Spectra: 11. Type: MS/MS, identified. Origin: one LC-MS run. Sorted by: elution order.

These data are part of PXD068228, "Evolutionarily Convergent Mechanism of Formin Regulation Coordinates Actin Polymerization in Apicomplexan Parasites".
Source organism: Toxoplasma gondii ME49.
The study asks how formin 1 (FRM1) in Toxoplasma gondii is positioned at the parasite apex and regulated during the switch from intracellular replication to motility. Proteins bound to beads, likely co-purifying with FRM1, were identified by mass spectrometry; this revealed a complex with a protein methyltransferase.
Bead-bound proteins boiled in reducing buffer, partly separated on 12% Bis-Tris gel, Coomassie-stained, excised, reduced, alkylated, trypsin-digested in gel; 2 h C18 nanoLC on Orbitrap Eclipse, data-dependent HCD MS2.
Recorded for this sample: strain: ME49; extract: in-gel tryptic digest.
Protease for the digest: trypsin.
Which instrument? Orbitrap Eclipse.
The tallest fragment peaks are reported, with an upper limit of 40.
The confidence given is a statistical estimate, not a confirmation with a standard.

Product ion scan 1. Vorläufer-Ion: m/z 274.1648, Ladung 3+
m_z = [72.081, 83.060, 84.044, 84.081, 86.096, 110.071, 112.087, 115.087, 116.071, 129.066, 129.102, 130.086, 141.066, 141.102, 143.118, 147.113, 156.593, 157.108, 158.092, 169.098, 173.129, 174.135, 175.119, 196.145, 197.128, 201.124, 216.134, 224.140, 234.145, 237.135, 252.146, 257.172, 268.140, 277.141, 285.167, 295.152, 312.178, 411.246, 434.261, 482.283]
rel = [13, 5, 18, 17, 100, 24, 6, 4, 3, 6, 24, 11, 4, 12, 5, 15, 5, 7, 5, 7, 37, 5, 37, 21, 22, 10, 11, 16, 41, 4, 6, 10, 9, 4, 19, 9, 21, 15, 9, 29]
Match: QLPAVHR, very strong
Marked peaks: immonium V 72.081, immonium Q-NH3 84.044, immonium L/I 86.096, immonium H 110.071, immonium R-NH3 112.087, PA-CO internal 141.102, y2²⁺ 156.593, y1-H2O 157.108, y1-NH3 158.092, PA internal 169.098, y1 175.119, b2-H2O 224.140, VH internal 237.135, y2-NH3 295.152, y2 312.178, y3 411.246, y4 482.283

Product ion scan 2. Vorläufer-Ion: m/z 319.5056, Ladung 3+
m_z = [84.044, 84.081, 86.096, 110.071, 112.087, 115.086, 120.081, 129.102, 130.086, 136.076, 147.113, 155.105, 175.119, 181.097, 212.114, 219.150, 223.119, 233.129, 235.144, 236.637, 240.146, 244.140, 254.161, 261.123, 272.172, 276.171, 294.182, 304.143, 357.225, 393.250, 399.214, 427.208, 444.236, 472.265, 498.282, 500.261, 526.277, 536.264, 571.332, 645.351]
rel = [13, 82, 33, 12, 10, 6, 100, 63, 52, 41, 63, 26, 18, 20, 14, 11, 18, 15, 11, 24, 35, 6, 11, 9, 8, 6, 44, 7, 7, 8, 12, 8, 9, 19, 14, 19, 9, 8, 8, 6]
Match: M[+15.9949]RPYVFK, very strong
Marked peaks: immonium K-NH3 84.081, immonium R-NH3 112.087, immonium F 120.081, y1-H2O 129.102, y1-NH3 130.086, immonium Y 136.076, y1 147.113, b2-CH4SO 240.146, y2-H2O 276.171, y2 294.182, b2 304.143, y3 393.250, b4-CH4SO 500.261

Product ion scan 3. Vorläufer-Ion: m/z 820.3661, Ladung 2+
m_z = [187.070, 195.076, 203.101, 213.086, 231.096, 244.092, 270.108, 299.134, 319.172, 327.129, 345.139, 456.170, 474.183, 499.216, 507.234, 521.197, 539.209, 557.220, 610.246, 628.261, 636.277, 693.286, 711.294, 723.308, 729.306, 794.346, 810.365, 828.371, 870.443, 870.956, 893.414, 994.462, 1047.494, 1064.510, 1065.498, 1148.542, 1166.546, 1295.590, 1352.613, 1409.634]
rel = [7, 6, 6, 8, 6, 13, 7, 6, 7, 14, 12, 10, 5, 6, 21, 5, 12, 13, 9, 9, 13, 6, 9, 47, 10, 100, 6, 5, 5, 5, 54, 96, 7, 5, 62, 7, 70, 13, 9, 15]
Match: ETGGETATVASEGMGSR, very strong
Marked peaks: GE internal 187.070, a2 203.101, b2-H2O 213.086, b2 231.096, GGE internal 244.092, b3-H2O 270.108, y3 319.172, b4-H2O 327.129, b4 345.139, b5-H2O 456.170, b5 474.183, y5 507.234, b6-H2O 557.220, b7-H2O 628.261, y6 636.277, y7 723.308, b8-H2O 729.306, y8 794.346, b9-H2O 828.371, y9 893.414, y10 994.462, y11-H2O 1047.494, y11 1065.498, y12-H2O 1148.542, y12 1166.546, y13 1295.590, y14 1352.613, y15 1409.634

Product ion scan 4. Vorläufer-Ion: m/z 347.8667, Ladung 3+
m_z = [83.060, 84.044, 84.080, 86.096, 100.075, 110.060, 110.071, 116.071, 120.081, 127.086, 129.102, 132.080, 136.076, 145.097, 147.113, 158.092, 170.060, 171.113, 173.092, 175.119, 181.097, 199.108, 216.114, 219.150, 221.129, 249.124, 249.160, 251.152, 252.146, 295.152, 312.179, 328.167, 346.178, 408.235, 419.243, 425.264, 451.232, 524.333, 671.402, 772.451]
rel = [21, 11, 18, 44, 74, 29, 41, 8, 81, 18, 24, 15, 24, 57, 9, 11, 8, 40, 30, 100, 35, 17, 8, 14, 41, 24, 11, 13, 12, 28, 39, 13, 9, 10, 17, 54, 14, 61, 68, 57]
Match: ATPTFVLHR, very strong
Marked peaks: immonium L/I 86.096, immonium H 110.071, immonium F 120.081, a2 145.097, y1-NH3 158.092, TP-CO internal 171.113, b2 173.092, y1 175.119, TP-H2O internal 181.097, TP internal 199.108, TF-CO internal 221.129, TF internal 249.124, LH internal 251.152, y2-NH3 295.152, y2 312.179, PTF-H2O internal 328.167, PTF internal 346.178, y3-NH3 408.235, y3 425.264, y4 524.333, y5 671.402, y6 772.451

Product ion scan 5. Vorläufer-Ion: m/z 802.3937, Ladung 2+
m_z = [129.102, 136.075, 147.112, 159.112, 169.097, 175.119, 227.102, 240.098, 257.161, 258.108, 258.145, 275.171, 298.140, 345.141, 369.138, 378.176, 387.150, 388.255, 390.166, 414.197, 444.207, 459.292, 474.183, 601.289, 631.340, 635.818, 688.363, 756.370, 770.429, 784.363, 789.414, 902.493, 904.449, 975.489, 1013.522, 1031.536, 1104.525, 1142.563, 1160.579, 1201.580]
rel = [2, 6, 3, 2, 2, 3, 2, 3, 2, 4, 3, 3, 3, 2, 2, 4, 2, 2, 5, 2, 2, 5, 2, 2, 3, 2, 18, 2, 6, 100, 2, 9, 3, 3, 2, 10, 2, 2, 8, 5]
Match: VSEQEETLGGDALQK, very strong
Marked peaks: y1-H2O 129.102, y1 147.112, a2 159.112, b2-H2O 169.097, y2-H2O 257.161, y2-NH3 258.145, y2 275.171, b3-H2O 298.140, SEQ internal 345.141, EQE-H2O internal 369.138, EQE internal 387.150, y3 388.255, b4 444.207, y4 459.292, SEQE internal 474.183, y6 631.340, y12-H2O²⁺ 635.818, y7 688.363, y9 902.493, y10-H2O 1013.522, y10 1031.536, y11-H2O 1142.563, y11 1160.579

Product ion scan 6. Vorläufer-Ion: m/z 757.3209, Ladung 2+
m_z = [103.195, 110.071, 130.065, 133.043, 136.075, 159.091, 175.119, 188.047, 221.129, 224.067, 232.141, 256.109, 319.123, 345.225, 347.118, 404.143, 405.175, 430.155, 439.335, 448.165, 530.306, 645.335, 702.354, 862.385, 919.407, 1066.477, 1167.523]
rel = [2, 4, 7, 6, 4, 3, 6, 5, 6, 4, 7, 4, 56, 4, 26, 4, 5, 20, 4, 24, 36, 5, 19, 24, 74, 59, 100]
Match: C[+57.0215]WTFGC[+57.0215]GDGGALGR, very strong
Marked peaks: a1 133.043, immonium W 159.091, y1 175.119, y2 232.141, a2 319.123, y3 345.225, b2 347.118, b3-H2O 430.155, b3 448.165, y6 530.306, y7 645.335, y8 702.354, y9 862.385, y10 919.407, y11 1066.477, y12 1167.523

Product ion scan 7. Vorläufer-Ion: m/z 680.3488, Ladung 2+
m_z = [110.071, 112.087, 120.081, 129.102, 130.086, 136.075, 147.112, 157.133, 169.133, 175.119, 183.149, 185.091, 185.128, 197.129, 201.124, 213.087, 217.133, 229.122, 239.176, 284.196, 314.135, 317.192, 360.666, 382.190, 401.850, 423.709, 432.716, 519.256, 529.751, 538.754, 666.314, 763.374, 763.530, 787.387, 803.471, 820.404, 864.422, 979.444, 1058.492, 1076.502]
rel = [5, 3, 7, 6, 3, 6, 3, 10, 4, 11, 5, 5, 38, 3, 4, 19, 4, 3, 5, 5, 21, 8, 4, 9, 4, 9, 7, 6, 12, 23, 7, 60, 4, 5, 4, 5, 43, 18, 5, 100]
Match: LAVPDTPFSDAAR, very strong
Marked peaks: immonium R-NH3 112.087, immonium F 120.081, a2 157.133, VP-CO internal 169.133, y1 175.119, PD-CO internal 185.091, b2 185.128, VP internal 197.129, PD internal 213.087, b3 284.196, PDT internal 314.135, y3 317.192, y7²⁺ 382.190, y8-H2O²⁺ 423.709, y8²⁺ 432.716, y5 519.256, y10-H2O²⁺ 529.751, y10²⁺ 538.754, y6 666.314, y7 763.374, y8 864.422, y9 979.444, y10-H2O 1058.492, y10 1076.502

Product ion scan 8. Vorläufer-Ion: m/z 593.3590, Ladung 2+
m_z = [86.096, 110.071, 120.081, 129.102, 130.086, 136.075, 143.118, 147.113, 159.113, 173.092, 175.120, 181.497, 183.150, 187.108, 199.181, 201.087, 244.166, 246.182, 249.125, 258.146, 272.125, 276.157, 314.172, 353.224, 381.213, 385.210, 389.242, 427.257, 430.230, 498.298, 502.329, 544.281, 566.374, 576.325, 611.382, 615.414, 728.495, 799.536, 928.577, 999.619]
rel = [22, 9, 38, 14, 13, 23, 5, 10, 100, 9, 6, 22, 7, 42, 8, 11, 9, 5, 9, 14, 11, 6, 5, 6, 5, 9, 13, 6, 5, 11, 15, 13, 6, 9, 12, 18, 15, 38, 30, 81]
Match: SVAEALILLEK, very strong
Marked peaks: immonium L/I 86.096, y1-H2O 129.102, y1-NH3 130.086, y1 147.113, a2 159.113, AE-CO internal 173.092, b2 187.108, AE internal 201.087, b3 258.146, AEA internal 272.125, y2 276.157, EAL internal 314.172, AEAL internal 385.210, y3 389.242, EALI internal 427.257, y4 502.329, y5 615.414, y6 728.495, y7 799.536, y8 928.577, y9 999.619

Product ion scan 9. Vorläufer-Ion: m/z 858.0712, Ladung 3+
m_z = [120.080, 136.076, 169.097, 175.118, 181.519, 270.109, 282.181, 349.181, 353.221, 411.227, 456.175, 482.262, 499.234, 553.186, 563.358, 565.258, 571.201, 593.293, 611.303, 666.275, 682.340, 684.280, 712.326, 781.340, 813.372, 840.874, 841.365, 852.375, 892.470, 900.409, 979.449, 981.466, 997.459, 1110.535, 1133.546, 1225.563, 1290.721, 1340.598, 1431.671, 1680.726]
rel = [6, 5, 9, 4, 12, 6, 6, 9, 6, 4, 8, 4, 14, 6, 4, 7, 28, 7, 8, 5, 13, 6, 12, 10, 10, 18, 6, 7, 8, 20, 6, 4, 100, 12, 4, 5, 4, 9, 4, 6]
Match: EAEPALAPLPGDADDLPSTFTDSSR, very strong
Marked peaks: immonium F 120.080, PA internal 169.097, y1 175.118, PGD internal 270.109, PAL internal 282.181, y3 349.181, EPAL internal 411.227, PGDAD internal 456.175, y9²⁺ 499.234, PALAPL internal 563.358, y5 565.258, PGDADD internal 571.201, b6-H2O 593.293, b6 611.303, b7 682.340, y6 712.326, y7 813.372, y16²⁺ 840.874, b9 892.470, y8 900.409, y9-H2O 979.449, y19²⁺ 981.466, y9 997.459, y10 1110.535, y11 1225.563, y12 1340.598, y16 1680.726

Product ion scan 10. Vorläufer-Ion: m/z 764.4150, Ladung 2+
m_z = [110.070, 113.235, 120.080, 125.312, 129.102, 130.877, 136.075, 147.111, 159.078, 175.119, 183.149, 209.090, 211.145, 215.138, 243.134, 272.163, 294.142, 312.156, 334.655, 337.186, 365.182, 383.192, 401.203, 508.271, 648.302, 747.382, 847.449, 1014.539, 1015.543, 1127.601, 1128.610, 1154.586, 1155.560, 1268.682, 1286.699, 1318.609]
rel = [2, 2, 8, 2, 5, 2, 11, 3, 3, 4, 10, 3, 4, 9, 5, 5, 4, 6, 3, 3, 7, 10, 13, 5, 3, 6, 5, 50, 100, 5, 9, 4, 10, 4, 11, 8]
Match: EISALPAVVC[+57.0215]EALR, strong
Marked peaks: y1 175.119, a2 215.138, b2 243.134, ISA internal 272.163, b3-H2O 312.156, b4-H2O 383.192, b4 401.203, y6 747.382, y9 1014.539

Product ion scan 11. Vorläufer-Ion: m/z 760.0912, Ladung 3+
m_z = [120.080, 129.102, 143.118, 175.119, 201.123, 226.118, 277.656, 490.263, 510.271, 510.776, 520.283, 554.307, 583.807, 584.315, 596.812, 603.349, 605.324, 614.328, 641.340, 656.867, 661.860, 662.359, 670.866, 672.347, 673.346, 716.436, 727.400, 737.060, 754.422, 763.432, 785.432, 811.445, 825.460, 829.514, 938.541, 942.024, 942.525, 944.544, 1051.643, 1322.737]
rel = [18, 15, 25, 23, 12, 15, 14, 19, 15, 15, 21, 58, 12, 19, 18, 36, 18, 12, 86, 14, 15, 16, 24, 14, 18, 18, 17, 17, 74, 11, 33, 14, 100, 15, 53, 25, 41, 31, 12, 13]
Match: GIDKLFHLDSTLLALSPNAPR, strong
Marked peaks: immonium F 120.080, a2 143.118, y1 175.119, LS internal 201.123, y5²⁺ 277.656, b9²⁺ 520.283, y5 554.307, b11-H2O²⁺ 605.324, b11²⁺ 614.328, y6 641.340, b12-H2O²⁺ 661.860, b12-NH3²⁺ 662.359, b12²⁺ 670.866, b13²⁺ 727.400, y7 754.422, b7 811.445, y8 825.460, y9 938.541, y10 1051.643
Probable second peptide in the scan: RPFEAAIPHFILQKEDTVDLLLTVDR, charge 4, m/z 759.92; its peaks: y4 490.263, y5 603.349, b6 672.347, y6 716.436, b7 785.432, y7 829.514, y8 944.544